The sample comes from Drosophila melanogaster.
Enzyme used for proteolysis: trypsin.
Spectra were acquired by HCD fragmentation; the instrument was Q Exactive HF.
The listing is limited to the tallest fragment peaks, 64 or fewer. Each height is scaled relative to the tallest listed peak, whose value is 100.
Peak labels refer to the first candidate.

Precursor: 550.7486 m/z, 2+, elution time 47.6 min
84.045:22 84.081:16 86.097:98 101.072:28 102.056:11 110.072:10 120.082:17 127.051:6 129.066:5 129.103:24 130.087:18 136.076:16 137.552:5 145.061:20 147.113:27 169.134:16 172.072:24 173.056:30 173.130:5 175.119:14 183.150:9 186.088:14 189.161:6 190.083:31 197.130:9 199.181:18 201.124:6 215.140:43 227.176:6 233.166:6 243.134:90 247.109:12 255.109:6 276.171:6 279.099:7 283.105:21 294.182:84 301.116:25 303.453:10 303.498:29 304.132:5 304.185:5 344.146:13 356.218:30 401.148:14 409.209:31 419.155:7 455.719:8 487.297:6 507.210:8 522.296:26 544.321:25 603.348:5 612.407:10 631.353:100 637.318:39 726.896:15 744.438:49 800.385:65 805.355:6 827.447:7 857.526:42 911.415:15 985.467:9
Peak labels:
mz,ion
147.113,y(1)
294.182,y(2)
409.209,y(3)
522.296,y(4)
637.318,y(5)
800.385,y(6)
985.467,y(8)
173.056,b(2)
301.116,b(3)
129.103,y(1)-H2O
130.087,y(1)-NH3
276.171,y(2)-H2O
911.415,y(7)-NH3
455.719,y(7)-H2O 2+
283.105,b(3)-H2O
145.061,a(2)
344.146,int(DLD)
507.210,int(YDLD)
84.045,Imm-Q-NH3
84.081,Imm-K-NH3
86.097,Imm-L/I
101.072,Imm-Q
120.082,Imm-F
136.076,Imm-Y
Sequence: DGQYDLDFK
Conf.: 99%
Mods: none | Calculated mass: 1099.4822 Da | Matched intensity: 48% | Bonds covered: 8 of 8 | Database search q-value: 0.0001 | Observed mass: 1099.483 Da | Order not fixed by the main ion series: none